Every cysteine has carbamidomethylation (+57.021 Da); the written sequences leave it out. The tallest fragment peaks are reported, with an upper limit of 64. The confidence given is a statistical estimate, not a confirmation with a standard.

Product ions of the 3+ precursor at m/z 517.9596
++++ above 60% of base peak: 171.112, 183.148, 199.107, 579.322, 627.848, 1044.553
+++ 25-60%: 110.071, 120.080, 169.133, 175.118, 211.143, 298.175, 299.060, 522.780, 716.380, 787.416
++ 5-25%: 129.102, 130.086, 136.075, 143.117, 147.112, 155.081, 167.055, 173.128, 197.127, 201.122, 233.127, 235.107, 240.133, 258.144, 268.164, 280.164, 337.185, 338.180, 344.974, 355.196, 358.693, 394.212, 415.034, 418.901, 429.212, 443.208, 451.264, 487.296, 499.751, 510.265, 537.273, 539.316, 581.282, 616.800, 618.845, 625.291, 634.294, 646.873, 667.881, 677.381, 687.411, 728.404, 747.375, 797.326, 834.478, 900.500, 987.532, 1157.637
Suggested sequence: TPVPLGSLAHQIYR (confidence 99%)
Modifications: none
Molecular formula: C71H114N20O19
Intensity explained: 75%
Bond coverage: 12 of 13
Protein match: 3-hydroxyisobutyrate dehydrogenase (HIBADH, A0A671UV77)
Organism: Sparus aurata
Measured neutral mass: 1550.857 Da
Residues whose order the peaks leave open: T1-P2
Peak assignments: y1 at 175.12, y2 at 338.18, y3 at 451.26, y4 at 579.32, y5 at 716.38, y5²⁺ at 358.69, y6 at 787.42, y6²⁺ at 394.21, y7 at 900.50, y8 at 987.53, y9 at 1044.55, y9²⁺ at 522.78, y10 at 1157.64, y11²⁺ at 627.85, y11³⁺ at 418.90, y12²⁺ at 677.38, b2 at 199.11, b3 at 298.18, y11-H2O²⁺ at 618.85, b3-H2O at 280.16, a2 at 171.11, internal PV-CO at 169.13, internal SL-CO at 173.13, internal PL-CO at 183.15, internal PV at 197.13, internal SL at 201.12, internal PL at 211.14, internal LGS-H2O at 240.13, internal LGS at 258.14, internal PLG at 268.16, internal PLGS at 355.20, internal PLGSLA at 539.32, H immonium at 110.07, Y immonium at 136.08

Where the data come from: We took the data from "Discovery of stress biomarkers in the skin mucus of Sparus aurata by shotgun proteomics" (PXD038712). This one is from Sparus aurata. The sample: material: skin mucus; treatment: hypoxia. The digesting enzyme was trypsin. Source instrument: Q Exactive.